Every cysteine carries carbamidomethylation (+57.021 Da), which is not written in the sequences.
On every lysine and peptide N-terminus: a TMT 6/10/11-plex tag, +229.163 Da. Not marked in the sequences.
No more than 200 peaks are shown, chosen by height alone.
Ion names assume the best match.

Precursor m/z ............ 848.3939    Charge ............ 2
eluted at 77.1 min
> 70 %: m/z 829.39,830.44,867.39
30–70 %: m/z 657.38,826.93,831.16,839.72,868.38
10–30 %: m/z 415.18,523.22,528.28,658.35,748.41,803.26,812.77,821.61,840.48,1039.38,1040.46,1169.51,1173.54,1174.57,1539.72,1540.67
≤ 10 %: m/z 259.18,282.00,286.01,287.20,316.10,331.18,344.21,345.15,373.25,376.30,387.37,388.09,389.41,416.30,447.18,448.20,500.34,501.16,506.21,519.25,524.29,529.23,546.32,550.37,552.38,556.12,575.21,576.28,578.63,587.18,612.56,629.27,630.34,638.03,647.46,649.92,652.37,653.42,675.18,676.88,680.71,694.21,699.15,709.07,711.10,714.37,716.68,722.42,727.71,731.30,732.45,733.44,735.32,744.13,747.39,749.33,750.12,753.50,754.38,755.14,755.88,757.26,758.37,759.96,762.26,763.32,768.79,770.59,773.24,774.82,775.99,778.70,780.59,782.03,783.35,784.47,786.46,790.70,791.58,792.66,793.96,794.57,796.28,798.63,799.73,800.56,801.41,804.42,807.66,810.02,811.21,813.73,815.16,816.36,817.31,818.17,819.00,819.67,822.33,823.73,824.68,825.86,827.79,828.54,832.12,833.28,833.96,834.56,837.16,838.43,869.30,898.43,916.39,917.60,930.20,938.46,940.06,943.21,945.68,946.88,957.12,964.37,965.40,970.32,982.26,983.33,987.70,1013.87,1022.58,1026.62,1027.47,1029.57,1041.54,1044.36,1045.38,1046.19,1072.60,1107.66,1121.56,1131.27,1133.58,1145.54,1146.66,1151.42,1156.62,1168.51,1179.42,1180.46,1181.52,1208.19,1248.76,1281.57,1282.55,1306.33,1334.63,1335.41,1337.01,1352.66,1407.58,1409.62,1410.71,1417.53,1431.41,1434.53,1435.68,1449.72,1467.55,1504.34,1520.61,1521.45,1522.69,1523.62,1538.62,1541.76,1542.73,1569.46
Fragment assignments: y4 (523.22); y7 (867.39); y9 (1039.38); y10 (1168.51); y11 (1281.57); y13 (1409.62); b1 (287.20); b2 (344.21); b3 (415.18); b4 (528.28); b5 (657.38); b6 (714.37); b7 (829.39); b8 (916.39); b10 (1173.54); b12 (1434.53); y4-NH3 (506.21); y6-NH3 (763.32); y8-H2O (964.37); y10-NH3 (1151.42); y12-H2O (1334.63); b9-NH3 (1027.47); a3 (387.37); a4 (500.34); precursor-H2O²⁺ (839.72); y4 iso1 (524.29); b4 iso1 (529.23); b5 iso1 (658.35); y13 iso1 (1410.71)
Interpretation: GGALEGDSQECTSR
ID confidence: high, 99%
PTMs: only the fixed ones | Elemental formula: C63[13C]4H111N20[15N]O28S | Calculated mass: 1694.7733 Da | Intensity explained: 32% | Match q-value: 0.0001 | Order not shown by the fragments: Q9-E10, C11-T12, S13-R14

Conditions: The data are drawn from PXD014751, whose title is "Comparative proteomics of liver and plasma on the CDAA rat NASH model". Organism of origin: Rattus norvegicus. Experimental condition: strain: Han Wistar (RjHan:WI); time: 12 weeks on diet; diet: CDAA and CSAA animals mixed in one TMT plex. Proteins were subjected to digestion with trypsin. Run on Orbitrap Fusion Lumos, fragmented with CID. Fragment tolerance: 0.5 m/z.